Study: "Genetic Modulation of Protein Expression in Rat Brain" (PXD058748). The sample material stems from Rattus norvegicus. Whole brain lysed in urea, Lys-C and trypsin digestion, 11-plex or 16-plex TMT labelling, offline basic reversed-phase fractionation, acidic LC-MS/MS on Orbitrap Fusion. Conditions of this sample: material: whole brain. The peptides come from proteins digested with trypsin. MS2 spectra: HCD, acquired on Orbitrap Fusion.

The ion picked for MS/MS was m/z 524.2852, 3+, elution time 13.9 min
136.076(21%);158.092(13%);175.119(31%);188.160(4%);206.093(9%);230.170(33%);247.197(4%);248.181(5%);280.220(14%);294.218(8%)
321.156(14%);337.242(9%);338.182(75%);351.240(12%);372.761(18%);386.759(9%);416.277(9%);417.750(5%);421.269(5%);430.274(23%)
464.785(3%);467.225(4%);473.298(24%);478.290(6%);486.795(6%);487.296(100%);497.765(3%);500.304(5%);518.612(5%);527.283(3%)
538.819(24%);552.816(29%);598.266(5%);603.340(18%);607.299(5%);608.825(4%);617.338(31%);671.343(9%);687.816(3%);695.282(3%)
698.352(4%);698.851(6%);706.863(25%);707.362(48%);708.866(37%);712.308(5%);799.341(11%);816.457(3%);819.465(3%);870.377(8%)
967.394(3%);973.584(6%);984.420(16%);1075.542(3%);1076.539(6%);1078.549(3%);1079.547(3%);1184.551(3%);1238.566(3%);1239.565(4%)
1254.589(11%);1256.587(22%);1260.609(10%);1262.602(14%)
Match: [TMT6plex]-K[TMT6plex]NASNMEYR
Conf.: very strong
Next best: none close
Formula: C61[13C]8H113N17[15N]2O20S
Error: -0.1 ppm
Backbone bonds with an ion: 8 of 8
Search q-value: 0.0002
Protein's organism: Rattus norvegicus
Residues whose order the peaks leave open: none
Peak annotations: immonium Y 136.076, y1-NH3 158.092, y1 175.119, tag ion 230.170, b1^2 294.218, y2-NH3 321.156, y2 338.182, b2^2 351.240, b3^2 386.759, b4-H2O^2 421.269, b4^2 430.274, y3 467.225, b5-H2O^2 478.290, b5^2 487.296, prec-NH3^3 518.612, b6^2 552.816, y4 598.266, b7-NH3^2 608.825, b7^2 617.338, y5-NH3 695.282, y5 712.308, y6 799.341, y7 870.377, y8-NH3 967.394, b5 973.584, y8 984.420